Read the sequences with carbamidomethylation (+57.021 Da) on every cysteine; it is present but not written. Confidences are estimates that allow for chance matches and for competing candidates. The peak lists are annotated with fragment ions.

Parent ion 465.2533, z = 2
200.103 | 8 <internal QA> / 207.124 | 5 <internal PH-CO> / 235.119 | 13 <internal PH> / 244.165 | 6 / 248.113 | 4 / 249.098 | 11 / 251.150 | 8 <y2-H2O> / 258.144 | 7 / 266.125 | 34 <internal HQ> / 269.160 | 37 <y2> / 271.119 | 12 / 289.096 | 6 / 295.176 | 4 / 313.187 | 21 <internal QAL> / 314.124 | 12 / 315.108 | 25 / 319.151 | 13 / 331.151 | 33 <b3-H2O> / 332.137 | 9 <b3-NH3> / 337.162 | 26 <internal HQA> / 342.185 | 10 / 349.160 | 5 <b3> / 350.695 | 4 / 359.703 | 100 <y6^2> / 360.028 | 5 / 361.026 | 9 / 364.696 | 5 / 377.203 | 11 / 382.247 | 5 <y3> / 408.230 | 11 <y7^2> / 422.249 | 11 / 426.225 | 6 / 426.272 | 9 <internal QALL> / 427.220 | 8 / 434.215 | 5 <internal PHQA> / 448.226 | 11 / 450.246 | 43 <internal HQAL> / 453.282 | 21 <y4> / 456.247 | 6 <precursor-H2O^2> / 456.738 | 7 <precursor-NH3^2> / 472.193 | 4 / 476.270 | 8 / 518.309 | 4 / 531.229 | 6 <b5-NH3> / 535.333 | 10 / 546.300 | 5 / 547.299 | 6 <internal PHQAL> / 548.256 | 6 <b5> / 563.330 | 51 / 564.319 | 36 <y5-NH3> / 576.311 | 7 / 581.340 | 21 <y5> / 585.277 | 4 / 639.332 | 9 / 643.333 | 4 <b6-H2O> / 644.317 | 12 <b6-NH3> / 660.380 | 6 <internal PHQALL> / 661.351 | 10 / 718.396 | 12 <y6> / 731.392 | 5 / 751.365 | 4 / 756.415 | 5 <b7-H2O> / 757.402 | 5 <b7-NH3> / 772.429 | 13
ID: NPHQALLH
Assignment confidence: very high
Modified residues: none | Chemical formula: C41H64N14O11 | Error: +4.5 ppm | Bonds covered: 6 of 7 | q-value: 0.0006 | Source protein: Receptor tyrosine-protein kinase erbB-2 (ERBB2, P04626) | Protein positions: 488-495 | Taxon: Homo sapiens | Neutral mass: 928.492 Da

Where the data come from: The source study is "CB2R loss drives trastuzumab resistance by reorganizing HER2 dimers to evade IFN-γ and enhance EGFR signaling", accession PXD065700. In terms of species, the sample is from Homo sapiens. Recorded for this sample: strain: HEK293T; material: cells; genotype: HER2 and HA-CB2R overexpression. Peptides were generated by digestion with trypsin. Peptides were fragmented with HCD and the spectra were recorded on Q Exactive.